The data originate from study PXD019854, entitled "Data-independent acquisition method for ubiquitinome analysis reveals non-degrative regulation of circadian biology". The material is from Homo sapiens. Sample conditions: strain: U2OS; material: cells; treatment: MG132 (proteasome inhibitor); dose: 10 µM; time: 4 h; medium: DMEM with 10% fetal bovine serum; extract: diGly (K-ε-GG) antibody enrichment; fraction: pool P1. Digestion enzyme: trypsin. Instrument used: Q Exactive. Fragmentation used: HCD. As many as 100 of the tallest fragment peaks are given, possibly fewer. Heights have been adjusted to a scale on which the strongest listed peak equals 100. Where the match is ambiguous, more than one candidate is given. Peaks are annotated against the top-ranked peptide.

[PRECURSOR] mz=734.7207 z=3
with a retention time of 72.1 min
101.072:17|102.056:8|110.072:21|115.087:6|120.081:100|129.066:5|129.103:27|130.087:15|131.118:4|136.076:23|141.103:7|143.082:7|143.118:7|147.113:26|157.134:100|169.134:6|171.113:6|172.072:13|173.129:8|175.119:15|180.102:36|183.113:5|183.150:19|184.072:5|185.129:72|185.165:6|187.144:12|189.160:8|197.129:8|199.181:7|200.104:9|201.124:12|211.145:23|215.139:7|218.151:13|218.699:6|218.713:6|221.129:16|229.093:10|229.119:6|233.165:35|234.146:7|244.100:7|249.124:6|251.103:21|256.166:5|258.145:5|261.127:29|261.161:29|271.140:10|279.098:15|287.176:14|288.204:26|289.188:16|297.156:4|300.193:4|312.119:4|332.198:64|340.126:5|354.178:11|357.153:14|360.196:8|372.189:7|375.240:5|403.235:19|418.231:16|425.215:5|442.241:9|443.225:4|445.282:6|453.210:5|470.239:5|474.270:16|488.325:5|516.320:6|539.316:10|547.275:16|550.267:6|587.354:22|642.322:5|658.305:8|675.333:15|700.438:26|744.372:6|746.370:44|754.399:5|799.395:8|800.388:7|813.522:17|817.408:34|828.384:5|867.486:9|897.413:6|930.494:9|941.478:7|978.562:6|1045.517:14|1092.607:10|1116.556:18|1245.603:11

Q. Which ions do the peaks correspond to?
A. 147.113 is y1 +K | 218.151 is y2 +A | 289.188 is y3 +A | 418.231 is y4 +E | 547.275 is y5 +E | 675.333 is y6 +Q | 746.370 is y7 +A | 817.408 is y8 +A | 930.494 is y9 +L | 1045.517 is y10 +D | 1116.556 is y11 +A | 1245.603 is y12 +E | 744.372 is y13^2 +K(+114.04) | 185.129 is b2 +AI | 332.198 is b3 +F | 445.282 is b4 +L | 516.320 is b5 +A | 587.354 is b6 +A | 129.103 is y1-H2O | 130.087 is y1-NH3 | 201.124 is y2-NH3 | 658.305 is y6-NH3 | 799.395 is y8-H2O | 800.388 is y8-NH3 | 550.267 is y11-NH3^2 | 157.134 is a2 | 488.325 is a5 | 115.087 is int AA-CO | 143.082 is int AA | 200.104 is int AQ | 229.119 is int DL | 233.165 is int IF-CO | 256.166 is int LAA | 261.161 is int IF | 271.140 is int AAQ | 354.178 is int K(+114.04)E-H2O | 372.189 is int K(+114.04)E | 403.235 is int FLAA | 425.215 is int K(+114.04)EA-H2O | 442.241 is int AQK(+114.04) | 443.225 is int K(+114.04)EA | 101.072 is Imm-Q | 102.056 is Imm-E | 120.081 is Imm-F

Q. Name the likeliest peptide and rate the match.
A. AIFLAAQK(+114.04)EADLAAQEEAAK
Probability: 99%

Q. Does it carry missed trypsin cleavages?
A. None.

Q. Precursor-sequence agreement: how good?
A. The m/z should be 734.7182 in theory, so the error is +3.4 ppm.

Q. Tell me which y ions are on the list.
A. y1, y2, y3, y4, y5, y6, y7, y8, y9, y10, y11, y12 and y13.

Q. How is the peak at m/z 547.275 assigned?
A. m/z 547.275 is identified as y5, representing the last 5 residues (EEAAK), charge 1+.